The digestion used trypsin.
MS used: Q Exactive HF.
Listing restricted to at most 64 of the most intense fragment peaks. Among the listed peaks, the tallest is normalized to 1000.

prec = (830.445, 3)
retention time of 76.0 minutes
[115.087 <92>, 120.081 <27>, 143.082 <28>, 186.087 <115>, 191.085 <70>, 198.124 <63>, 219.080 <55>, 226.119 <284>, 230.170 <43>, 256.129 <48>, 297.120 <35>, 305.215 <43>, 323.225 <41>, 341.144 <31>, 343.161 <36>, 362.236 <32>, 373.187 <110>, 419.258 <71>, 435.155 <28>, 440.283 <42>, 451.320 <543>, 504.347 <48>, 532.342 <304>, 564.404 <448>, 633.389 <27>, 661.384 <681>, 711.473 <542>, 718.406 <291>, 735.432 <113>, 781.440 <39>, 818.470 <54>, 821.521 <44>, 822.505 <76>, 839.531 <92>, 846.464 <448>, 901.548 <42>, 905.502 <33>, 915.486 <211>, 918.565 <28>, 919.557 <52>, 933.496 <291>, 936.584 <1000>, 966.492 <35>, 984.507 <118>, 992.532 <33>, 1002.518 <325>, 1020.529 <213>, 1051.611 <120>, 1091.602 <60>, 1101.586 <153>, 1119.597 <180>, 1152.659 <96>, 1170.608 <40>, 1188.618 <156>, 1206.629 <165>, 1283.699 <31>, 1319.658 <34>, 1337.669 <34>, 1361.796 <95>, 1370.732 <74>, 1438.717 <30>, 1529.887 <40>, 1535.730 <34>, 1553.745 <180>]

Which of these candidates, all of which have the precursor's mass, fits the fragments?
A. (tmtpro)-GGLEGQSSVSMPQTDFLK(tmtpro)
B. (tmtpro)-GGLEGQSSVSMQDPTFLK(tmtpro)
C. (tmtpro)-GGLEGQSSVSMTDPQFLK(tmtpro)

Candidate C: (tmtpro)-GGLEGQSSVSMTDPQFLK(tmtpro).

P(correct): 99%
Fragment ions:
ion	m/z
y1 +K(tmtpro)	451.320
y2 +L	564.404
y3 +F	711.473
y4 +Q	839.531
y5 +P	936.584
y6 +D	1051.611
y7 +T	1152.659
y8 +M	1283.699
y9 +S	1370.732
b1 +(tmtpro)-G	362.236
b2 +G	419.258
b3 +L	532.342
b4 +E	661.384
b5 +G	718.406
b6 +Q	846.464
b7 +S	933.496
b8 +S	1020.529
b9 +V	1119.597
b10 +S	1206.629
b11 +M	1337.669
b12 +T	1438.717
b13 +D	1553.745
y4-H2O	821.521
y4-NH3	822.505
y5-NH3	919.557
b7-H2O	915.486
b8-H2O	1002.518
b9-H2O	1101.586
b10-H2O	1188.618
b11-H2O	1319.658
b13-H2O	1535.730
a3	504.347
a4	633.389
a6	818.470
a7	905.502
a8	992.532
a9	1091.602
int GQ	186.087
int SM-CO	191.085
int PQ-CO	198.124
int SM	219.080
int PQ	226.119
int DPQ	341.144
int PQF	373.187
int SMTD	435.155
imm. F	120.081
cleaved tag	305.215